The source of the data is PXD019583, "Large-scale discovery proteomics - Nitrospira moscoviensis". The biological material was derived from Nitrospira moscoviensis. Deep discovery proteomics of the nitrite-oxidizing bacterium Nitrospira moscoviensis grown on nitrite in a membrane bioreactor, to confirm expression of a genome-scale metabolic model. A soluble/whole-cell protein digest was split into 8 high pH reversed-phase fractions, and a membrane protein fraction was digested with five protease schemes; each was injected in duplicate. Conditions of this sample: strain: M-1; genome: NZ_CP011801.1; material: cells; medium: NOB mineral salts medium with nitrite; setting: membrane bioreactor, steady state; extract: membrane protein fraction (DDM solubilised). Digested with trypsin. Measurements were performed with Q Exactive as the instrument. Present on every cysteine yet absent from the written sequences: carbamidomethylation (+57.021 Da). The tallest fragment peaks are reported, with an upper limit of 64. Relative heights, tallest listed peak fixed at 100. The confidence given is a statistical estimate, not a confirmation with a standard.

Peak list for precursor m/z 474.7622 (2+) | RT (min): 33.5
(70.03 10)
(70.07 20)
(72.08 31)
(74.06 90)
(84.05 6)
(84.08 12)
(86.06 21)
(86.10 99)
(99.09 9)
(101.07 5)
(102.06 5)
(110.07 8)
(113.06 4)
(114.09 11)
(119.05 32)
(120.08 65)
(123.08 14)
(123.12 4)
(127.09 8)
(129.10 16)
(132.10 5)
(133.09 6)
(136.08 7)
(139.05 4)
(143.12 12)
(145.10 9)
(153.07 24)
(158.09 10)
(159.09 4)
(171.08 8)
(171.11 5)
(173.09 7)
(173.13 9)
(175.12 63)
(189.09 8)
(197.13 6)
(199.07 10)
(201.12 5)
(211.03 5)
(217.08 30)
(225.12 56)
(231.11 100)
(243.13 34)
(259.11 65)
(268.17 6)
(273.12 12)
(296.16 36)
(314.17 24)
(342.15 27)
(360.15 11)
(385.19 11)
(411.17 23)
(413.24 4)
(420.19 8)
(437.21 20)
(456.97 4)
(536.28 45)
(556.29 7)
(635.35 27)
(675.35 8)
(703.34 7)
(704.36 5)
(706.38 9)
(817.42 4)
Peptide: [+27.9949]-ITAVVFDR
ID confidence: probable
Chemical formula: C43H69N11O13 | Calculated mass: 947.5076 Da | Matched intensity: 54% | Protein match: Large ribosomal subunit protein uL18 (rplR, A0A0K2G9N2) | Species: Nitrospira moscoviensis | Stretches of unproven order: I1-T2, F6-D7
Peak labels: 86.10: immonium L/I, 74.06: immonium T, 120.08: immonium F, 175.12: y1, 225.12: b2-H2O, 536.28: y4, 296.16: b3-H2O, 243.13: b2, 72.08: immonium V, 635.35: y5, 314.17: b3, 437.21: y3, 143.12: internal AV-CO, 273.12: y2-NH3, 114.09: a1, 158.09: y1-NH3, 706.38: y6, 145.10: internal TA-CO, 420.19: y3-NH3, 173.09: internal TA, 171.11: internal AV, 413.24: b4